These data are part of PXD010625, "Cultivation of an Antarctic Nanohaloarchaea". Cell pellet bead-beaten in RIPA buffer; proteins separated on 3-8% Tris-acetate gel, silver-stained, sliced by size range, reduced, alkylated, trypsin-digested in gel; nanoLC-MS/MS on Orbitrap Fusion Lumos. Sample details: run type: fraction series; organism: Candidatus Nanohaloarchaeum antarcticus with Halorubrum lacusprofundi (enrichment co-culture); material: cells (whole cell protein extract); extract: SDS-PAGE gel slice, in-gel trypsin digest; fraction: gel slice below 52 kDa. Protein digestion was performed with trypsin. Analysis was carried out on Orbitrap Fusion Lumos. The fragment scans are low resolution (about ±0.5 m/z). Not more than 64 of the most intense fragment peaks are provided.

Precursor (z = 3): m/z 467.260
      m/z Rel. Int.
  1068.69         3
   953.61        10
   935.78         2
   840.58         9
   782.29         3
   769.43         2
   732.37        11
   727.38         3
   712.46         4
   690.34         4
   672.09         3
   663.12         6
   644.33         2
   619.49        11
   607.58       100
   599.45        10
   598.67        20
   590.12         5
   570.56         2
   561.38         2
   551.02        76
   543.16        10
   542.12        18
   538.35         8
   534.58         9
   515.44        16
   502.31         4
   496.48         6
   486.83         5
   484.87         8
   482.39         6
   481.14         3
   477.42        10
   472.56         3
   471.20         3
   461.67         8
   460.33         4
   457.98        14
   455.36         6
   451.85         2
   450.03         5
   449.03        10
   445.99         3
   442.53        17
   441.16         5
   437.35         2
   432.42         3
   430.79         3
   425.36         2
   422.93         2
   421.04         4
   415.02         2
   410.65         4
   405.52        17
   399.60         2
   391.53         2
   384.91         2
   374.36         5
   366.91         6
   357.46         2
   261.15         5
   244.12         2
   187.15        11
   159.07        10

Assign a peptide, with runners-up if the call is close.
GELADRQQKLNK
ID confidence: 0.99
Could also be: none

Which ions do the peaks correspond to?
mz,ion
261.15,y2
374.36,y3
502.31,y4
457.98,y7^2
515.44,y8^2
551.02,y9^2
607.58,y10^2
405.52,y10^3
672.09,y11^2
187.15,b2
570.56,b10^2
159.07,a2
542.12,y9-18^2 or y9-17^2
598.67,y10-18^2 or y10-17^2